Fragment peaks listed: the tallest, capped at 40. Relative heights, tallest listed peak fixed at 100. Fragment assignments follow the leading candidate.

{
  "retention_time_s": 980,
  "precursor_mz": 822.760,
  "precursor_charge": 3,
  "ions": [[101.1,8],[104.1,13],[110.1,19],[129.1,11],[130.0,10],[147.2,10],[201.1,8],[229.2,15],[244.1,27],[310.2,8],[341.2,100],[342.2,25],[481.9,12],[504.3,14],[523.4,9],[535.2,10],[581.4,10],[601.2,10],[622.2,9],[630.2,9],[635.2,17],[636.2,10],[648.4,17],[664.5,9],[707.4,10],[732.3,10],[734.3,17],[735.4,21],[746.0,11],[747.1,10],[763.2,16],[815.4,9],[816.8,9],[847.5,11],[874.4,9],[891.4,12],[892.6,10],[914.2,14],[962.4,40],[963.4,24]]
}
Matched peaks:
147.2: y1 +K
244.1: y2 +P
341.2: y3 +P
535.2: y5 +GH
648.4: y6 +L
763.2: y7 +D
891.4: y8 +Q
504.3: b4
635.2: b5 +M
734.3: b6 +V
847.5: b7 +L
962.4: b8 +D
481.9: b8^2+
732.3: b12^2+
874.4: y8-NH3
816.8: precursor-H2O^3+
104.1: M immonium
110.1: H immonium
963.4: b8 iso1
Top hit: ARFEMVLDLMQQLQDLGHPPK - 0.99
Modifications: none | Formula: C109H176N30O31S2 | Monoisotopic mass: 2465.2559 Da | Share of listed intensity explained: 62% | Cleavages seen: 13 of 20 | Order not shown by the fragments: A1-E4, L9-Q12, G17-H18

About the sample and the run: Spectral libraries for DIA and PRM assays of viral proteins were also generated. Digestion enzyme: trypsin. These spectra were measured on Orbitrap Fusion Lumos. Expect fragment mass errors of up to 0.5 m/z.